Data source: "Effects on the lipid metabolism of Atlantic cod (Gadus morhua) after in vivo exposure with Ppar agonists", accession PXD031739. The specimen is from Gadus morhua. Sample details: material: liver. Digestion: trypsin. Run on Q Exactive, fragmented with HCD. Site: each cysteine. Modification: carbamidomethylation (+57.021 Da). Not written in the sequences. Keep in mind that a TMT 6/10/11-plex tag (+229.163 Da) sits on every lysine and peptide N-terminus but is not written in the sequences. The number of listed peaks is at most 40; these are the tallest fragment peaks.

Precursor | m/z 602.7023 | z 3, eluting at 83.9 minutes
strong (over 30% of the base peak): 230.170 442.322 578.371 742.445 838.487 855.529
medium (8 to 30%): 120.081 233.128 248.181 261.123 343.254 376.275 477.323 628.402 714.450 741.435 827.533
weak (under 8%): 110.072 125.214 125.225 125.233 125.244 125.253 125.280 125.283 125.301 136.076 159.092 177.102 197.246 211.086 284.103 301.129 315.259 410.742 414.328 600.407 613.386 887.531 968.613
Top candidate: LVWNLLPYTTK
Confidence: 0.99
Modifications: only the fixed ones
Elemental formula: C82[13C]8H142N16[15N]2O20
Precursor mass error: -0.3 ppm
Bonds covered: 10 of 10
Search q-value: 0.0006
Protein match: Signal transducer and activator of transcription (LOC115530936, A0A8C5A6E9)
Location: 646-656
Organism: Gadus morhua
Observed mass: 1805.085 Da
Residues the ladder does not order: none
Interpreted peaks: 742.445 = b4; 838.487 = y5; 578.371 = y3; 855.529 = b5; 230.170 = tag ion; 442.322 = b2; 376.275 = y1; 233.128 = internal PY-CO; 477.323 = y2; 741.435 = y4; 628.402 = b3; 343.254 = b1; 827.533 = a5; 714.450 = a4; 261.123 = internal PY; 136.076 = imm Y; 159.092 = imm W; 968.613 = b6; 315.259 = a1; 410.742 = y5-H2O++; 600.407 = a3; 301.129 = internal WN; 414.328 = a2